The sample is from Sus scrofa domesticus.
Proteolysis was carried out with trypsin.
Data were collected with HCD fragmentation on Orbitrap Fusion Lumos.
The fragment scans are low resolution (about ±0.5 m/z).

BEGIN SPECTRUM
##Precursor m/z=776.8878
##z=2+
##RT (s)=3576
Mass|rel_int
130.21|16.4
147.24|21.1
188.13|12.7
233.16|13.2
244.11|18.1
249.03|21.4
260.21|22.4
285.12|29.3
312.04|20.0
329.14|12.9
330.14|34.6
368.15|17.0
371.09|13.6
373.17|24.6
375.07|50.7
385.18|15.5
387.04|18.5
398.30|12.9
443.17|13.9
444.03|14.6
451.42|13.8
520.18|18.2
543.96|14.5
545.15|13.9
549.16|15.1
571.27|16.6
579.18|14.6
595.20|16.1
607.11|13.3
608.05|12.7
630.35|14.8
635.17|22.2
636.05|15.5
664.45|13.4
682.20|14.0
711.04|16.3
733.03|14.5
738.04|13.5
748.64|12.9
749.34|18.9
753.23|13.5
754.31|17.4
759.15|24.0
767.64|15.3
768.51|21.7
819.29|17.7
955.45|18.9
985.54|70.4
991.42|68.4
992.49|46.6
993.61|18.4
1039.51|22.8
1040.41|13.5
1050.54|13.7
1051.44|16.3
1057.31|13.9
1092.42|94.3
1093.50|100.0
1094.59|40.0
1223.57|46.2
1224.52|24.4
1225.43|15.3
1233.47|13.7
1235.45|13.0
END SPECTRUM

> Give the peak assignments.
147.24 [y1 +K], 260.21 [y2 +I], 373.17 [y3 +L], 520.18 [y4 +F], 635.17 [y5 +D], 819.29 [y7 +AI], 991.42 [y9 +GD], 1092.42 [y10 +T], 1223.57 [y11 +M], 330.14 [b4], 312.04 [b4-18], 443.17 [b5-18], 444.03 [b5-17], 767.64 [precursor-18^2], 992.49 [y9 isotope], 1224.52 [y11 isotope]

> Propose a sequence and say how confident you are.
GGNTMTGDAIDFLIK 99%

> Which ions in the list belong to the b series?
b4.